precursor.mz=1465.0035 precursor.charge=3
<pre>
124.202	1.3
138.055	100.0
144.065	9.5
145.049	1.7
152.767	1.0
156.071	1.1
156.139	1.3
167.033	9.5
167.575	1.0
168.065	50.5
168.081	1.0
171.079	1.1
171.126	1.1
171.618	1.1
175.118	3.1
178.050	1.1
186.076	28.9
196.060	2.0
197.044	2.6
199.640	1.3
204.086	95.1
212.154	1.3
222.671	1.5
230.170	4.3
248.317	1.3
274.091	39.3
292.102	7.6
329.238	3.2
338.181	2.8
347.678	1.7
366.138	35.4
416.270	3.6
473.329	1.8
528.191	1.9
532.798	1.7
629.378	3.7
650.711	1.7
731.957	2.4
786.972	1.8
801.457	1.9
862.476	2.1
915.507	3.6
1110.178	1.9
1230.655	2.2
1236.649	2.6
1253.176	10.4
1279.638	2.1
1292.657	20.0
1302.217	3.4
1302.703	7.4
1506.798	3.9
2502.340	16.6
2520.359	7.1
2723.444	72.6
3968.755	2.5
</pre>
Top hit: [TMT6plex]-VSVNTAN[Glycan:HexNAc3Hex6NeuAc1]VTLGPQLMEVTVYR (confidence 0.90)
PTMs: a TMT 6/10/11-plex tag on the N-terminus and an N-glycan of composition HexNAc3Hex6NeuAc1 on N7
Chemical formula: C179[13C]4H303N32[15N]O87S
Monoisotopic mass: 4392.0125 Da
Intensity explained: 84%
Protein match: Transmembrane glycoprotein NMB (GPNMB, Q14956)
Explained peaks: {"138.055": "HexNAc fragment", "204.086": "HexNAc", "2723.444": "Y1", "168.065": "HexNAc-2H2O", "274.091": "NeuAc-H2O", "366.138": "HexHexNAc", "186.076": "HexNAc-H2O", "1292.657": "y11", "144.065": "HexNAc fragment", "292.102": "NeuAc", "2520.359": "Y0", "230.170": "intact tag", "1506.798": "y13", "629.378": "b4", "416.270": "b2", "915.507": "b7", "329.238": "b1", "175.118": "y1", "338.181": "y2", "528.191": "Hex2HexNAc", "801.457": "b6"}

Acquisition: Taxonomy: Homo sapiens. Conditions of this sample: strain: hiPSC-derived retinal pigment epithelium (from IMR-90 fibroblast iPSCs); material: cells. Digestion protease: trypsin. Spectra from Q Exactive. Processing: isotope clusters collapsed and converted to charge 1; other peaks left as measured.